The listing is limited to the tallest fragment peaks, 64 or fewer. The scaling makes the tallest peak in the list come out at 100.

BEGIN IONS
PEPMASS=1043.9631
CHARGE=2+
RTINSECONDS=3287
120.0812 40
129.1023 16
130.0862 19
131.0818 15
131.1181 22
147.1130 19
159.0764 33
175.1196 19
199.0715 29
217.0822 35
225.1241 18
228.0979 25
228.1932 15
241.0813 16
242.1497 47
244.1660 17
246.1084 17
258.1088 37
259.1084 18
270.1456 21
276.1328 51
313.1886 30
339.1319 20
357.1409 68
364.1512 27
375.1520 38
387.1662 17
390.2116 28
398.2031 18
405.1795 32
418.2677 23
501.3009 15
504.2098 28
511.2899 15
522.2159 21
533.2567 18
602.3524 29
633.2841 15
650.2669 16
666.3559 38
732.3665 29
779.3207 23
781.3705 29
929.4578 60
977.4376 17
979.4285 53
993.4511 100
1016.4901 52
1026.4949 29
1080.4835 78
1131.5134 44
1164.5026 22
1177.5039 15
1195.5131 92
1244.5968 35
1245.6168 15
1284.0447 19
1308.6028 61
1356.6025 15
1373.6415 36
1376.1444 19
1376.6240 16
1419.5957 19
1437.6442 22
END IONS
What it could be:
#1 SASEFQELDSPDDTM(+15.99)GTIK | 0.99
PTMs: oxidation on M15 | Elemental formula: C86H135N21O37S | Theoretical neutral mass: 2085.9048 Da | Precursor error: +3.3 ppm | Bonds covered: 13 of 18 | Source protein: Mitogen-activated protein kinase kinase kinase kinase 2 (MAP4K2, Q12851) | Residues: 385-403 | Organism: Homo sapiens | Observed mass: 2085.912 Da
Peak identities:
Imm-F 120.08
y1-H2O 129.10
y1-NH3 130.09
a2 131.08
y1 147.11
b2 159.08
SE-H2O internal 199.07
SE internal 217.08
b3-H2O 228.10
b3 246.11
QE internal 258.11
FQ internal 276.13
b4-H2O 357.14
SEF internal 364.15
b4 375.15
EFQ-H2O internal 387.17
EFQ internal 405.18
y4 418.27
y5-CH4SO 501.30
b5-H2O 504.21
b5 522.22
y6-CH4SO 602.35
b6 650.27
y6 666.36
b7 779.32
y7 781.37
y9-CH4SO 929.46
y9 993.45
y10-CH4SO 1016.49
y10 1080.48
y11-CH4SO 1131.51
y11-H2O 1177.50
y11 1195.51
y12-CH4SO 1244.60
y12 1308.60
y13-CH4SO 1373.64
y13 1437.64

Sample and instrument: The sample derives from Homo sapiens. Protease for the digest: trypsin. Note that the data were acquired on Q Exactive Plus with HCD fragmentation.